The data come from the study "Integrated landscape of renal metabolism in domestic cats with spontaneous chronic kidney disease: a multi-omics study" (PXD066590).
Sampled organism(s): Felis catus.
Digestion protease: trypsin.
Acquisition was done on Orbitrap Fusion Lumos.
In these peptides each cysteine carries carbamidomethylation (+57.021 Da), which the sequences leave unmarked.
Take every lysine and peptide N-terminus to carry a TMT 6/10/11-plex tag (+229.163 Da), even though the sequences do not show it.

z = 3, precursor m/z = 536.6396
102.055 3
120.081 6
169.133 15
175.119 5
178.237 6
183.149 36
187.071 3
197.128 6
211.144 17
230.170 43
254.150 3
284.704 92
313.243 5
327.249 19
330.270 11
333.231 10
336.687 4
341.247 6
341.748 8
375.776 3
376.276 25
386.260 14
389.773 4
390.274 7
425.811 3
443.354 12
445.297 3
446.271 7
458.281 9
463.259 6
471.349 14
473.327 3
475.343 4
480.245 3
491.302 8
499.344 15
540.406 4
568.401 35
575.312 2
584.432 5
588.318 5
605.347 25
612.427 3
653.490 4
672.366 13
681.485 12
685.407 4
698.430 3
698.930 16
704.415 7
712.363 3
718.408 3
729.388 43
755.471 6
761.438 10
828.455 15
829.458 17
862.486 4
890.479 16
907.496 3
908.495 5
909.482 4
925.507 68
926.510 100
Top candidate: IDFVGELNDK - fairly high, 90%
Modified residues: only the fixed ones | Share of listed intensity explained: 20% | Bond coverage: 7 of 9 | Protein: Aminopeptidase (NPEPPS, A0ABI7XWW4) | Position in protein: 146-155 | Observed mass: 1606.897 Da | Residues the ladder does not order: I1-D2, L7-N8
Assigned peaks: imm E 102.06; imm F 120.08; whole tag 230.17; y(1) 376.28; b(2) 458.28; y(2) 491.30; y(3)-17 588.32; b(3) 605.35; b(4) 704.42; b(5) 761.44; y(5)-18 829.46; a(6) 862.49; b(6) 890.48